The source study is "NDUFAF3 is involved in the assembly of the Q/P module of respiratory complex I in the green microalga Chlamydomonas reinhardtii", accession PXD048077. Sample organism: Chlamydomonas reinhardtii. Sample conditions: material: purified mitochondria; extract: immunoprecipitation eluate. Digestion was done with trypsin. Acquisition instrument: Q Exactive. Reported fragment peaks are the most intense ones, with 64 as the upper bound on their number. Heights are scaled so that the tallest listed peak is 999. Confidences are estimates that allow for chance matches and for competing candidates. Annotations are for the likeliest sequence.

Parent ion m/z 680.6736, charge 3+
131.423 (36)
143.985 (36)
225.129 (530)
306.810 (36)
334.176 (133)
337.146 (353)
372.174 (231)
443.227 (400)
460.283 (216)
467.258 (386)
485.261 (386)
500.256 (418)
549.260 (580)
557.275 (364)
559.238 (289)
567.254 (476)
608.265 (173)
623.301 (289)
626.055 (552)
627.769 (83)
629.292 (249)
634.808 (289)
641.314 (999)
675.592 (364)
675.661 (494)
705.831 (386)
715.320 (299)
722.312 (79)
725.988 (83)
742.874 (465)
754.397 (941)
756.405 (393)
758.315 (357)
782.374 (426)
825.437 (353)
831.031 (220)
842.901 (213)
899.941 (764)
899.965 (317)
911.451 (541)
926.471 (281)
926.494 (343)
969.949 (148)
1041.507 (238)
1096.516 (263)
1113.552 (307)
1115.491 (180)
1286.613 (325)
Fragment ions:
- y5, 641.314
- y6, 754.397
- y7, 825.437
- y8, 926.494
- y9, 1041.507
- y15^2, 842.901
- b4, 485.261
- b9^2, 500.256
- b12, 1286.613
- y5-H2O, 623.301
- b4-H2O, 467.258
- b8-NH3, 911.451
- b10-H2O, 1096.516
- b10-NH3^2, 549.260
- b12-H2O^2, 634.808
Peptide matches:
  ELIEAKN(deam)EADTAIYTTEK | likely
Neutral mass: 2038.999 Da